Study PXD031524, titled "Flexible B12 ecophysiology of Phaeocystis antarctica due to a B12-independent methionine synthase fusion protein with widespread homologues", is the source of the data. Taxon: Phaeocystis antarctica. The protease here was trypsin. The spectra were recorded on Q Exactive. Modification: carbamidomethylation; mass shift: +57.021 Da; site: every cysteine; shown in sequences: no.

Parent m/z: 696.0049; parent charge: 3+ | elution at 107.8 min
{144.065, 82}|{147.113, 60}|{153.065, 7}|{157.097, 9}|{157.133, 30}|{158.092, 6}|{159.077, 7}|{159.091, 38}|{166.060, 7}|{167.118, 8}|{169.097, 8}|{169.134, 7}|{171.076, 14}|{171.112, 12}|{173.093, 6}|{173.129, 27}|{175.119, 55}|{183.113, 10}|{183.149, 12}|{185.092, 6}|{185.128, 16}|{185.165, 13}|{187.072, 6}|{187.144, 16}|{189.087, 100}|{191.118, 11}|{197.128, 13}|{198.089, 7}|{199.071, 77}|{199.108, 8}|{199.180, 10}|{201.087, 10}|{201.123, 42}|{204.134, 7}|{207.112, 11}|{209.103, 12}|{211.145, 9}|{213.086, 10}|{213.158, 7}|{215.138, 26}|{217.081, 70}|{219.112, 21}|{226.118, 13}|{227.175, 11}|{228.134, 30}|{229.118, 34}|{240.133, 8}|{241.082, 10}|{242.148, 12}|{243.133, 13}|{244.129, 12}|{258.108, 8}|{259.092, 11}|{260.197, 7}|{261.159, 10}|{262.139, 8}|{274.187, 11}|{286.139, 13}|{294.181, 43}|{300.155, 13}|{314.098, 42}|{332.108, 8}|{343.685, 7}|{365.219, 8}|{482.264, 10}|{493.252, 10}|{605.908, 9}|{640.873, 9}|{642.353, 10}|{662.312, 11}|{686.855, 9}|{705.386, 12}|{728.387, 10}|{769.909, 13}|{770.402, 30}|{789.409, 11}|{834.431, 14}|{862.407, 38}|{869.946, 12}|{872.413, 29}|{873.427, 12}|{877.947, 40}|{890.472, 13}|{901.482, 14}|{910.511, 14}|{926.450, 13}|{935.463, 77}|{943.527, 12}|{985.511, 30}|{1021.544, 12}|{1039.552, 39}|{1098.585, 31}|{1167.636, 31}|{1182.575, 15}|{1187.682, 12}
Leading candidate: DTDSEEELKEAFR(me2)VFDK [fairly high]
PTMs: dimethylation on R13
Formula: C91H140N22O34
Error: +1.3 ppm
Intensity explained: 35%
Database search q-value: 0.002
Observed mass: 2084.993 Da
Fragment ions:
y1	147.113
y2	262.139
y7	910.511
y8	1039.552
y9	1167.636
y10++	640.873
y11++	705.386
y12++	769.909
y13++	834.431
y14++	877.947
y15++	935.463
b2	217.081
b3	332.108
y2-H2O	244.129
y8-H2O	1021.544
y15-H2O++	926.450
b2-H2O	199.071
b3-H2O	314.098
a2	189.087